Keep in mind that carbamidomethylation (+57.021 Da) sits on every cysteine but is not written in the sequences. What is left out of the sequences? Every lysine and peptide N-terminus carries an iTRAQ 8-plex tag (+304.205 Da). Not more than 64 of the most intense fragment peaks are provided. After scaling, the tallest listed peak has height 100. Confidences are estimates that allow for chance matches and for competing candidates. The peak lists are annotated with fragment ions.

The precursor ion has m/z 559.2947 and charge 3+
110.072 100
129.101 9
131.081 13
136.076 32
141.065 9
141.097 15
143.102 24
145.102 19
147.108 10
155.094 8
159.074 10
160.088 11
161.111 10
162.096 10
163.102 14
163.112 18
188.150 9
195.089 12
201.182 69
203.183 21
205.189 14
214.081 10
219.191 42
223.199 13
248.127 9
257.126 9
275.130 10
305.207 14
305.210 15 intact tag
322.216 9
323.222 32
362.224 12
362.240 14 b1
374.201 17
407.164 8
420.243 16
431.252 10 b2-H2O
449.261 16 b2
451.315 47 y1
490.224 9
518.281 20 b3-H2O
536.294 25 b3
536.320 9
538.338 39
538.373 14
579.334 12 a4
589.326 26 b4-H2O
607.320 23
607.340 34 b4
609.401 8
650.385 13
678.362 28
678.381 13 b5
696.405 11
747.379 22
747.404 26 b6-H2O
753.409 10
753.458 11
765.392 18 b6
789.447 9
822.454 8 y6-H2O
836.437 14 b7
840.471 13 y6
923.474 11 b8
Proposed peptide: GSSAASASGSASK, 99%
Molecular formula: C54[13C]14H118N20[15N]2O26
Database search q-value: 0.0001
Species: Arachis hypogaea
Observed mass: 1674.862 Da
Order not shown by the fragments: G9-S12

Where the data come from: Species of origin: Arachis hypogaea. Sample conditions: run type: fraction series; material: shell; extract: high-pH reversed-phase peptide fraction; itraq channels: mixed treatment conditions. Protein cleavage by trypsin. The instrument in this experiment was TripleTOF 5600.